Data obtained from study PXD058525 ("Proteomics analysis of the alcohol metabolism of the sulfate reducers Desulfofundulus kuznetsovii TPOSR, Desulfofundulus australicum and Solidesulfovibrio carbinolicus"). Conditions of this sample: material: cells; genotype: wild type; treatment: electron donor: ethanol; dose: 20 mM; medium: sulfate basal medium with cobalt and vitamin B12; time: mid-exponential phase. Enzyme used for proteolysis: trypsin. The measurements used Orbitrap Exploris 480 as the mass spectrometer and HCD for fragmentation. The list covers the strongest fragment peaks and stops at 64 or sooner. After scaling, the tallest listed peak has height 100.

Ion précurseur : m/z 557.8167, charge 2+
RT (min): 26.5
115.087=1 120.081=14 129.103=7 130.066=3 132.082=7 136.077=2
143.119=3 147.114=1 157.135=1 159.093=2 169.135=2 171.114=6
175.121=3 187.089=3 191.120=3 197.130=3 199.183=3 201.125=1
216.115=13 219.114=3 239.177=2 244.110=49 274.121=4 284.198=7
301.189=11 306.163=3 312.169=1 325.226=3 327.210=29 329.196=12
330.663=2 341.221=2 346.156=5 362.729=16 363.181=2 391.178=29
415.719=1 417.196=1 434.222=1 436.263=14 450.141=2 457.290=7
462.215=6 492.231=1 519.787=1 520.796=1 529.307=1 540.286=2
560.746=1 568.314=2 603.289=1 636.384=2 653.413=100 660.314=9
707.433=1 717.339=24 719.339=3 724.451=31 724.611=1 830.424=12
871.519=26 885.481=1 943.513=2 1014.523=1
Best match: GWFAPVKPGR
Match probability: 99%
Other possibilities: nothing close
Modified residues: none
Formula: C54H79N15O11
Calculated monoisotopic mass: 1113.6083 Da
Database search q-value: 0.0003
Neutral mass: 1113.619 Da
Order taken from the database: P5-V6, P8-G9
Labelled peaks: 175.12 is y(1), 329.20 is y(3), 457.29 is y(4), 653.41 is y(6), 327.21 is y(6)(2+), 724.45 is y(7), 362.73 is y(7)(2+), 871.52 is y(8), 436.26 is y(8)(2+), 529.31 is y(9)(2+), 244.11 is b(2), 391.18 is b(3), 462.22 is b(4), 312.17 is y(3)-17, 636.38 is y(6)-17, 216.12 is a(2), 363.18 is a(3), 434.22 is a(4), 169.14 is internal PV-28, 191.12 is internal FA-28, 197.13 is internal PV, 219.11 is internal FA, 325.23 is internal PVK, 120.08 is imm F, 159.09 is imm W